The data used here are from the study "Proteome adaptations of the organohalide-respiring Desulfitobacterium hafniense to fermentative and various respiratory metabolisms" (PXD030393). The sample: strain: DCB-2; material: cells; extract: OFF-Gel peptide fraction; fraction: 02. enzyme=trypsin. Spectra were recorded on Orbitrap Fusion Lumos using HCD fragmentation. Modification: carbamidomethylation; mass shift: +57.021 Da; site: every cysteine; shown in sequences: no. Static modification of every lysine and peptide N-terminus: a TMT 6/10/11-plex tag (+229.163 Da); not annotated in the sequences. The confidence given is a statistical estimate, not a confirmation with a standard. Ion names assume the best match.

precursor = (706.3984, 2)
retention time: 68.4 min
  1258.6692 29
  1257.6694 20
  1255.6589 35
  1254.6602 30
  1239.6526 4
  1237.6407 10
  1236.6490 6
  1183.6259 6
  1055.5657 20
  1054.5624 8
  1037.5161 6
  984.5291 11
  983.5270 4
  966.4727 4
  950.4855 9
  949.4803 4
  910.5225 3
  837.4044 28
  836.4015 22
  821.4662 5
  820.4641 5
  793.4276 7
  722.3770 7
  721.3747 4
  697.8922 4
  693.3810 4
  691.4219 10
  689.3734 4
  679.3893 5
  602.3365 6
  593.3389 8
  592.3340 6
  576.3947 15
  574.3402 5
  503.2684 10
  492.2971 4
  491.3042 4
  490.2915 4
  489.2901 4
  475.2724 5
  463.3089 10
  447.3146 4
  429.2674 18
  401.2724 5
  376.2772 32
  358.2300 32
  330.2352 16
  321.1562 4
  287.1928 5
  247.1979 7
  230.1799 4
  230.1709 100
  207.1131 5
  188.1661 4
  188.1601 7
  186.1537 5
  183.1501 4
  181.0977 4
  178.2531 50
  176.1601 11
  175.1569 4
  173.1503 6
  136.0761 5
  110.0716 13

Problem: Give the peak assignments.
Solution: 376.2772: y1, 463.3089: y2, 576.3947: y3, 691.4219: y4, 820.4641: y5, 983.5270: y6, 1054.5624: y7, 358.2300: b1, 429.2674: b2, 592.3340: b3, 721.3747: b4, 836.4015: b5, 949.4803: b6, 330.2352: a1, 401.2724: a2, 693.3810: a4, 136.0761: imm(Y), 230.1709: whole tag, 821.4662: y5 isotope

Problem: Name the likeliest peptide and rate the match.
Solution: QAYEDLSK
Confidence: almost certain, 99%

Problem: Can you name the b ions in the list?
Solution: b1, b2, b3, b4, b5 and b6.

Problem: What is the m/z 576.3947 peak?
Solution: The identity of the m/z 576.3947 peak is y3: the last 3 residues (LSK), charge 1+.

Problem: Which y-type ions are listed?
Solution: y1, y2, y3, y4, y5, y6 and y7.